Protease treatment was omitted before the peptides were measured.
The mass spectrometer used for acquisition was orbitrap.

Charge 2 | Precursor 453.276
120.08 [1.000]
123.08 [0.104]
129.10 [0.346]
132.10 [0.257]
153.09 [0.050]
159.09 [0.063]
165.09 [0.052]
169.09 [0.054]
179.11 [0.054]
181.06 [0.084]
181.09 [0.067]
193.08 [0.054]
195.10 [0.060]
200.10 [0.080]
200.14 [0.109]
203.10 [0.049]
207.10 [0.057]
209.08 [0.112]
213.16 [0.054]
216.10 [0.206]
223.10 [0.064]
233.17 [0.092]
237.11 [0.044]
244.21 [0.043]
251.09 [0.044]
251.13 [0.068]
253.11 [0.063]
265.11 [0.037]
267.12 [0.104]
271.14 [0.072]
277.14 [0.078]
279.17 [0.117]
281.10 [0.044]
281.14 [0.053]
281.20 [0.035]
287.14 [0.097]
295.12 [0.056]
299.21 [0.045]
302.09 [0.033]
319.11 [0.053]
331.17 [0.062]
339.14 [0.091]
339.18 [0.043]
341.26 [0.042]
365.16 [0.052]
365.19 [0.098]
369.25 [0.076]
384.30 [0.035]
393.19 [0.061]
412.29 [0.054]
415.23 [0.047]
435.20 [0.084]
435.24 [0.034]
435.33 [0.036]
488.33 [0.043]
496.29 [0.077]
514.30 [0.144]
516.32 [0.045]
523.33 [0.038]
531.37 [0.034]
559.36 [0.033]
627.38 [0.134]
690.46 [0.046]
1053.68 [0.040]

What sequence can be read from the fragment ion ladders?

For the precursor at m/z 453.276 in charge state 2+, the neutral mass is 904.537 Da.

From a start of water plus a proton (19.018), the y ions read from the C-terminal end:
y1 132.10: +113.08 = L/I
y2 279.17: +147.07 = F
y ion 690.46: +411.29 = an unread stretch
Beyond the last y ion, up to the whole peptide (MH+): 215.08 = possibly N + T, or Q + S

Starting from a proton (1.007), the b series reads from the N-terminus:
b2 216.10: +215.09 = possibly N + T, or Q + S
b3 287.14: +71.04 = A
b4 415.23: +128.09 = K
b5 514.30: +99.07 = V
b6 627.38: +113.08 = L/I
Difference between MH+ less water and the last b ion: 260.15 = possibly F + L/I

Sequence with mass gaps: [215.09 Da]AKVLFL. L stands for leucine or isoleucine, which have the same mass.

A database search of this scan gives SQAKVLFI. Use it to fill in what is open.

Gap 215.09 -> SQ (215.091)
Calculated mass 904.538 Da; observed 904.537 Da.

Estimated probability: 0.99
Fragment assignments:
  120.08 imm(F)
  132.10 y1
  216.10 b2
  514.30 b5
  627.38 b6
  279.17 y2
  287.14 b3
  496.29 b5-H2O
  412.29 int. AKVL
  415.23 b4
  690.46 y6
  299.21 int. AKV
  488.33 int. KVLF
  341.26 int. KVL